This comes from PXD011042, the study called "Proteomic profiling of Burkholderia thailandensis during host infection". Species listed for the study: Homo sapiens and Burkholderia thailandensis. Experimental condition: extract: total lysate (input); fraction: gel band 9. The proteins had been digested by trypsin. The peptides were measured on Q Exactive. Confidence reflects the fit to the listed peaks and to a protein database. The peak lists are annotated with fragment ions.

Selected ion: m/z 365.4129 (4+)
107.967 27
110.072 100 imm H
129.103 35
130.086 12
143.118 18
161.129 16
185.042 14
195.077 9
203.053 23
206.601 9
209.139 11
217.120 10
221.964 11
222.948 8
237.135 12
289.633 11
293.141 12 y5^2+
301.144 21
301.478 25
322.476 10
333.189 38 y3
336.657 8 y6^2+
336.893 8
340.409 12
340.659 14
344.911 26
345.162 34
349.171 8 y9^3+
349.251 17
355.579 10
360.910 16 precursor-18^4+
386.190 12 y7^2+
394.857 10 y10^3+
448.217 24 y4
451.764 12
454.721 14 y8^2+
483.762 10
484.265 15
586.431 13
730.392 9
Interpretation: EM(+15.99)HHHVSHDGTR
Conf.: near certain
Molecular formula: C58H87N23O20S | Monoisotopic mass: 1457.6218 Da | Mass error: +0.4 ppm | Matched intensity: 34% | Backbone bonds with an ion: 8 of 11 | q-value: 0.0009 | Species: Burkholderia thailandensis | Measured neutral mass: 1457.622 Da